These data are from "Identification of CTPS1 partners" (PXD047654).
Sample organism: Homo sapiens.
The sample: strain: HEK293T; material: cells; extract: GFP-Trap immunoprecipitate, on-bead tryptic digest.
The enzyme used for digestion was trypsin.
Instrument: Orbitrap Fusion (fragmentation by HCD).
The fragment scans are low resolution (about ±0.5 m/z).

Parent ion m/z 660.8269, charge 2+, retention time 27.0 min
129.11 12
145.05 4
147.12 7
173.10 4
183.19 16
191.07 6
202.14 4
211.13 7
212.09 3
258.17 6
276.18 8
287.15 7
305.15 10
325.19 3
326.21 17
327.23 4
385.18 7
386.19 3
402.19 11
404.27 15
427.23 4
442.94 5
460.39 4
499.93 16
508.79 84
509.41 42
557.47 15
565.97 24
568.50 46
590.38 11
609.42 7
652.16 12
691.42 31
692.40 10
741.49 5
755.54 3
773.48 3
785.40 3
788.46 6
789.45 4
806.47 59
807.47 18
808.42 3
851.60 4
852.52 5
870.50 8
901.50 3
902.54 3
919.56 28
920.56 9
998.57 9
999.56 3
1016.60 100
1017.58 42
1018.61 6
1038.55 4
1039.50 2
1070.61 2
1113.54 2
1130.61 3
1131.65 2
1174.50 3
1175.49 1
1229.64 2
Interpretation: CSNPLDTSVKEK (firm, 99%)
Modified residues: none; Monoisotopic mass: 1319.6391 Da; Mass error: +0.1 ppm; Share of listed intensity explained: 71%; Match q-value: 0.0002; Protein match: CTP synthase 1 (CTPS1, P17812); Residues: 218-229; Protein's organism: Homo sapiens; Order taken from the database: S8-V9
Labelled peaks: 129.11 = y1-H2O, 147.12 = y1, 173.10 = b2-H2O, 191.07 = b2, 258.17 = y2-H2O, 276.18 = y2, 287.15 = b3-H2O, 305.15 = b3, 385.18 = b4-NH3, 402.19 = b4, 404.27 = y3, 460.39 = y8++, 499.93 = y9-H2O++, 508.79 = y9++, 565.97 = y10++, 590.38 = y5, 609.42 = y11++, 652.16 = parent-H2O++, 691.42 = y6, 692.40 = y6 isotope, 788.46 = y7-H2O, 806.47 = y7, 807.47 = y7 isotope, 901.50 = y8-H2O, 919.56 = y8, 920.56 = y8 isotope, 998.57 = y9-H2O, 1016.60 = y9, 1017.58 = y9 isotope, 1113.54 = y10-NH3, 1130.61 = y10, 1131.65 = y10 isotope, 1174.50 = b11, 1175.49 = b11 isotope